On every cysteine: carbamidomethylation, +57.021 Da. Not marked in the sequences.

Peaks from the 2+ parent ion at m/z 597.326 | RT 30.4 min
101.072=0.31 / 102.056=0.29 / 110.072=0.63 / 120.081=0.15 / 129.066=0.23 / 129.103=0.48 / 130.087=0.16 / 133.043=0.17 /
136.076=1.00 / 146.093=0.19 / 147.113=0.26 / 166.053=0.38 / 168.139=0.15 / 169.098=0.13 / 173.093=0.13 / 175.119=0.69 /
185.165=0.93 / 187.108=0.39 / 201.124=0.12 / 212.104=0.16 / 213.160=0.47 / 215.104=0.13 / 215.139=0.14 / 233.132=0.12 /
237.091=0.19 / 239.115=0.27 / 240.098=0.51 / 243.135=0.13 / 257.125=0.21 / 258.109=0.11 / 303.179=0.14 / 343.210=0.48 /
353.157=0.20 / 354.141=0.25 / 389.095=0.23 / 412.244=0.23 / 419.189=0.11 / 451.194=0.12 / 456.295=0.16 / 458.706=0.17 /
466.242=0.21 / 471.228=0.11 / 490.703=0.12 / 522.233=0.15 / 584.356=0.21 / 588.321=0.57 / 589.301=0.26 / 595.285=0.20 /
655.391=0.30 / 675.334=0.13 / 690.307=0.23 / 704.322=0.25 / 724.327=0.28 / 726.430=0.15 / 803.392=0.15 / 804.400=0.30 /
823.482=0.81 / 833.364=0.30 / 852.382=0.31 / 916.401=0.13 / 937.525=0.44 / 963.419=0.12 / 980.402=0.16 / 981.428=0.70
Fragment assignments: 175.119 is y1 +R, 343.210 is y3 +PA, 456.295 is y4 +I, 584.356 is y5 +Q, 655.391 is y6 +A, 726.430 is y7 +A, 823.482 is y8 +P, 412.244 is y8++, 937.525 is y9 +N, 257.125 is b2 +QQ, 239.115 is b2-H2O, 240.098 is b2-NH3, 353.157 is b3-H2O, 354.141 is b3-NH3, 451.194 is b4-NH3, 522.233 is b5-NH3, 101.072 is a1, 588.321 is parent-H2O++
First choice: QQNPAAQIPAR
Posterior probability: 99%
Lower-ranked matches: nothing close
PTMs: none
Chemical formula: C50H84N18O16
Calculated mass: 1192.6313 Da
Explained intensity: 34%
Bonds covered: 8 of 10
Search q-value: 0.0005
Protein match: Unconventional myosin-VI (MYO6, Q9UM54)
Position in protein: 1157-1167
Termini: one end was not made by the enzyme

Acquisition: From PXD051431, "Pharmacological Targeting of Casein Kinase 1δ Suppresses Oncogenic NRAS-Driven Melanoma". Biological source: Homo sapiens. Sample conditions: strain: SK-MEL-103; material: cells; treatment: bait: FLAG-S-NRAS Q61R; extract: tandem affinity purification (anti-FLAG then S-protein). Enzyme: trypsin. Data were collected with HCD fragmentation on Q Exactive.